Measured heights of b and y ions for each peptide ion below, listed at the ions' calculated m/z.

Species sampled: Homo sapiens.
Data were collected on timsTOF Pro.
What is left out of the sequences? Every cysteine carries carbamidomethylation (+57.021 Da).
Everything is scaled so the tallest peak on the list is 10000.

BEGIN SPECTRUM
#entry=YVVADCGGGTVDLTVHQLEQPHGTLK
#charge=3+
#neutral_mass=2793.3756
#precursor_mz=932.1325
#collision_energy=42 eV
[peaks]
263.139; 7935 "b2"
362.207; 4805 "b3"
433.245; 5249 "b4"
548.271; 4749 "b5"
555.325; 3630 "y5"
644.344; 4077 "y11^2"
652.378; 4692 "y6"
693.878; 8213 "y12^2"
708.302; 2571 "b6"
780.436; 1396 "y7"
879.367; 6982 "b9"
1022.563; 1509 "y9"
1044.048; 9834 "y20^2"
1124.063; 3855 "y21^2"
1181.576; 10000 "y22^2"
1217.095; 4580 "y23^2"
1217.576; 3018 "b23^2"
1266.629; 4077 "y24^2"
1287.680; 4023 "y11"
1386.749; 4189 "y12"
END SPECTRUM

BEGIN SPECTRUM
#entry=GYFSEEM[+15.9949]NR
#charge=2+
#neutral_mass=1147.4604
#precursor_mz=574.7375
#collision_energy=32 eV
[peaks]
221.092; 7012 "b2"
289.162; 5059 "y2"
368.160; 2378 "b3"
436.197; 6587 "y3"
565.240; 4634 "y4"
694.282; 10000 "y5"
781.315; 5547 "y6"
928.383; 3171 "y7"
END SPECTRUM

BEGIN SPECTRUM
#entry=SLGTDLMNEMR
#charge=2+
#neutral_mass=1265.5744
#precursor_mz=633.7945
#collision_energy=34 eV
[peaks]
201.123; 468 "b2"
258.145; 668 "b3"
306.159; 1099 "y2"
359.193; 1329 "b4"
435.202; 540 "y3"
474.219; 574 "b5"
549.245; 2703 "y4"
587.304; 593 "b6"
680.285; 4036 "y5"
718.344; 366 "b7"
793.370; 3640 "y6"
832.387; 449 "b8"
908.396; 4224 "y7"
961.430; 366 "b9"
1009.444; 1732 "y8"
1066.466; 10000 "y9"
1092.470; 219 "b10"
1179.550; 800 "y10"
END SPECTRUM

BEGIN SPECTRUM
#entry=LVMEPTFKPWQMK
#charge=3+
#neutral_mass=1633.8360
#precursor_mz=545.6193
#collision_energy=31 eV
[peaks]
581.807; 10000 "y9^2"
592.291; 2749 "y4"
646.329; 4563 "y10^2"
671.343; 4812 "b6"
689.344; 6689 "y5"
817.439; 4438 "y6"
946.507; 5938 "b8"
964.507; 2438 "y7"
1065.555; 4126 "y8"
1162.608; 4375 "y9"
1291.650; 4250 "y10"
END SPECTRUM

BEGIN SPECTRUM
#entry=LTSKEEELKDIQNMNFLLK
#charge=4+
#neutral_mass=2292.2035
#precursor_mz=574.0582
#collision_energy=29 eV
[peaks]
373.281; 10000 "y3"
520.349; 3643 "y4"
559.309; 3352 "b5"
560.813; 6938 "y9^2"
587.304; 9189 "b10^2"
634.392; 7397 "y5"
707.875; 7168 "b12^2"
738.916; 5435 "y12^2"
765.433; 3989 "y6"
817.394; 2369 "b7"
867.958; 4565 "y14^2"
879.476; 6704 "y7"
887.438; 3525 "b15^2"
930.478; 4104 "b8"
960.972; 6069 "b16^2"
1173.600; 1214 "b10"
1235.645; 2428 "y10"
1286.684; 520 "b11"
END SPECTRUM

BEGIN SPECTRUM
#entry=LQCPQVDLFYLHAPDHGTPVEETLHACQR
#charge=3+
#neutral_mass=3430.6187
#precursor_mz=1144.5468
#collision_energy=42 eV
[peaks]
402.181; 6641 "b3"
627.292; 3950 "b5"
726.360; 3110 "b6"
784.388; 6387 "y6"
841.387; 6050 "b7"
923.929; 10000 "y16^2"
1084.519; 5713 "y19^2"
1143.521; 2017 "y9"
1403.174; 3865 "y24^2"
1514.746; 1597 "b12"
1659.775; 756 "y28^2"
END SPECTRUM

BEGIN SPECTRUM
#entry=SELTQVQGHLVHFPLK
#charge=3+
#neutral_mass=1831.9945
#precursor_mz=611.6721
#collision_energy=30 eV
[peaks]
260.197; 8018 "y2"
330.166; 7920 "b3"
357.250; 7920 "y3"
588.338; 10000 "y10^2"
637.872; 4158 "y11^2"
641.377; 4556 "y5"
752.425; 7822 "y13^2"
808.967; 8418 "y14^2"
853.529; 8218 "y7"
990.588; 3367 "y8"
1047.610; 8516 "y9"
END SPECTRUM

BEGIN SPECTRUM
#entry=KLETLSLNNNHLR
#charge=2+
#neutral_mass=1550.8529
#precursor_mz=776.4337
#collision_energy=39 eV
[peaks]
472.277; 10000 "b4"
672.393; 3398 "b6"
880.475; 2524 "y7"
967.507; 6895 "y8"
1310.681; 1942 "y11"
END SPECTRUM